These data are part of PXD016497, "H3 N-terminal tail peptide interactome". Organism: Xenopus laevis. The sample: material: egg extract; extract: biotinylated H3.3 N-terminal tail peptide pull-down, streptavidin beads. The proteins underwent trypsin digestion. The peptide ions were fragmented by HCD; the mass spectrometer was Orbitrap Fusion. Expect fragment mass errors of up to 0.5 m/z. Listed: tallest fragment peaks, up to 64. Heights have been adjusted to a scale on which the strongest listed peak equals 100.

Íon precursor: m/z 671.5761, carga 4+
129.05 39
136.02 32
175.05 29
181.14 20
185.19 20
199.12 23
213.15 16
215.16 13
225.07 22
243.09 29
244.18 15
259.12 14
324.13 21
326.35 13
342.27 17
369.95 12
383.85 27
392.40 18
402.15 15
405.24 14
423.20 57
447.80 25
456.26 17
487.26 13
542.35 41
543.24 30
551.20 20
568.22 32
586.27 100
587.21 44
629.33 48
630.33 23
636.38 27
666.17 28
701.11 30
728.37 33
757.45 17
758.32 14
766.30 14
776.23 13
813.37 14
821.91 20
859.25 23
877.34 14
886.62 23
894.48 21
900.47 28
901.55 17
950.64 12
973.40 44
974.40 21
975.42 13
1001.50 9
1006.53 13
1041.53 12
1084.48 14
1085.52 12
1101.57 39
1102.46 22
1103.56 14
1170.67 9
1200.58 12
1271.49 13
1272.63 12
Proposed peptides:
- HSVVYPTQEELEAVQNMVSHTER, very strong
Modified residues: none | Monoisotopic mass: 2682.2708 Da | Share of listed intensity explained: 64% | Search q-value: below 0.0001 | Measured neutral mass: 2682.275 Da | Stretches of unproven order: H1-S2, H20-E22
Fragment ions: 175.05 (y1+) | 542.35 (y4+) | 629.33 (y5+) | 728.37 (y6+) | 859.25 (y7+) | 973.40 (y8+) | 487.26 (y8++) | 1101.57 (y9+) | 551.20 (y9++) | 1200.58 (y10+) | 1271.49 (y11+) | 636.38 (y11++) | 701.11 (y12++) | 757.45 (y13++) | 821.91 (y14++) | 886.62 (y15++) | 950.64 (y16++) | 225.07 (b2+) | 324.13 (b3+) | 423.20 (b4+) | 586.27 (b5+) | 342.27 (b6++) | 1041.53 (b9+) | 1084.48 (y9-NH3+) | 568.22 (b5-H2O+) | 766.30 (b7-H2O+) | 894.48 (b8-H2O+) | 405.24 (y3+ or b4-H2O+) | 136.02 (imm(Y)) | 587.21 (b5+ isotope) | 630.33 (y5+ isotope) | 974.40 (y8+ isotope) | 1085.52 (y9-NH3+ isotope) | 1102.46 (y9+ isotope) | 1272.63 (y11+ isotope)